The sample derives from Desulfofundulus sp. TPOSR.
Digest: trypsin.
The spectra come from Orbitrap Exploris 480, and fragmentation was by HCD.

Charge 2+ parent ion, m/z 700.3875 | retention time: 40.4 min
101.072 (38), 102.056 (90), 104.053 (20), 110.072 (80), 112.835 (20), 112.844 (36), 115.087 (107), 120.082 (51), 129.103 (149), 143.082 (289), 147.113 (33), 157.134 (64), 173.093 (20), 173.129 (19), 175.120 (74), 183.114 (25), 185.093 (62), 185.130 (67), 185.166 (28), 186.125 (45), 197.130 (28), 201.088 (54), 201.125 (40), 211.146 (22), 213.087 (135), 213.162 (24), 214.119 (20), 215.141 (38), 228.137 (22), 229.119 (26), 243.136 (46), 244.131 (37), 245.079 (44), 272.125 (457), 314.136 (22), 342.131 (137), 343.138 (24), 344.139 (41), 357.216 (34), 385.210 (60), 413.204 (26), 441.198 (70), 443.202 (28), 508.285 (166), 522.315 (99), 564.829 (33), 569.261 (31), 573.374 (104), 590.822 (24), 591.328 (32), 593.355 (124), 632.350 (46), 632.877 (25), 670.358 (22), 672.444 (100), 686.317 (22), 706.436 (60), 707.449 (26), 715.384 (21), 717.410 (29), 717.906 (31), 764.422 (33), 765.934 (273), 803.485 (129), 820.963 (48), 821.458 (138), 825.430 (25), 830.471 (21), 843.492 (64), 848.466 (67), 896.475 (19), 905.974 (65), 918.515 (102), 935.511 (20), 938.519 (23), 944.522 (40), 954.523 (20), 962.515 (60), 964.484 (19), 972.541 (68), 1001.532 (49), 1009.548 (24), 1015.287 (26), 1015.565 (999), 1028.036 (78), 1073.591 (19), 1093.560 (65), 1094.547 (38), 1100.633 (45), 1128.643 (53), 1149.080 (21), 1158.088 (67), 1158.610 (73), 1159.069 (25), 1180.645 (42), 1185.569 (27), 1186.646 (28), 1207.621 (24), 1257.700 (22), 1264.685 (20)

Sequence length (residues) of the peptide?
Its length is 13 residues.

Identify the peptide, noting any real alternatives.
AAELPDMVSVLVR (0.99)

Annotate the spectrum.
175.120 → y1
573.374 → y5
672.444 → y6
803.485 → y7
918.515 → y8
1015.565 → y9
508.285 → y9 2+
1128.643 → y10
564.829 → y10 2+
1257.700 → y11
143.082 → b2
272.125 → b3
385.210 → b4
115.087 → a2
244.131 → a3
357.216 → a4
173.093 → int AE-CO
185.093 → int PD-CO
185.166 → int VL-CO
201.088 → int AE
211.146 → int LP
213.087 → int PD
213.162 → int VL
215.141 → int EL-CO
243.136 → int EL
102.056 → E immonium
104.053 → M immonium

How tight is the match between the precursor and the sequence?
The error is +4.5 ppm, given a calculated m/z of 700.3843.